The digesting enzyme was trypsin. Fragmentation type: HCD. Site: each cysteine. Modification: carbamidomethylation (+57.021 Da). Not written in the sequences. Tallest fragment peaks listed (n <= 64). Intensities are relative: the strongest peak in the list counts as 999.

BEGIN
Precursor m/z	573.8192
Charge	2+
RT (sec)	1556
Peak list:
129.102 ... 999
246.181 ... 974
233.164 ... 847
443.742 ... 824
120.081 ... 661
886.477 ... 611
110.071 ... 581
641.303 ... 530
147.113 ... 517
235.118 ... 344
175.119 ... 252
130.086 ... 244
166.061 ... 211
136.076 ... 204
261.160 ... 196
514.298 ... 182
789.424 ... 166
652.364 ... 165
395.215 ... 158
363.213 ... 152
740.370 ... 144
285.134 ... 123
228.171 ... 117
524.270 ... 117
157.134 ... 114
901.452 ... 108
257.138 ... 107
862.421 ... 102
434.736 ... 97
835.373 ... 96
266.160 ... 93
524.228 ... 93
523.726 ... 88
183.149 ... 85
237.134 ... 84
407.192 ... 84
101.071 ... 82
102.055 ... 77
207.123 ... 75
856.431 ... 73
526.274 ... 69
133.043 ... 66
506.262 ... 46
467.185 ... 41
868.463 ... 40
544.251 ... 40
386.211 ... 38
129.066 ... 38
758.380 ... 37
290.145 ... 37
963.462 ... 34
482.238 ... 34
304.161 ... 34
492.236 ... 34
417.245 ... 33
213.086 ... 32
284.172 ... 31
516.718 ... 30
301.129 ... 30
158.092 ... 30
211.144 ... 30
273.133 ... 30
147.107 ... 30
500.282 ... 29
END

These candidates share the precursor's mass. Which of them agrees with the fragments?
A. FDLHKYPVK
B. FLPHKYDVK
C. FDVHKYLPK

B fits best. How many b and y ions match? 4 for A, 11 for B and 2 for C.

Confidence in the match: high, 99%
Ions assigned: immonium H at 110.071, immonium F at 120.081, y1-H2O at 129.102, y1-NH3 at 130.086, immonium Y at 136.076, y1 at 147.113, internal LP-CO at 183.149, internal PH-CO at 207.123, internal LP at 211.144, y2-H2O at 228.171, a2 at 233.164, internal PH at 235.118, y2 at 246.181, b2 at 261.160, internal HK at 266.160, internal PHK at 363.213, y6-H2O^2 at 386.211, y6^2 at 395.215, internal KYD at 407.192, y7-H2O^2 at 434.736, y7^2 at 443.742, y8^2 at 500.282, y4-H2O at 506.262, y4 at 524.270, internal PHKY at 526.274, internal HKYD at 544.251, internal PHKYD at 641.303, y5 at 652.364, internal PHKYDV at 740.370, y6 at 789.424, y7-H2O at 868.463, y7 at 886.477, b7 at 901.452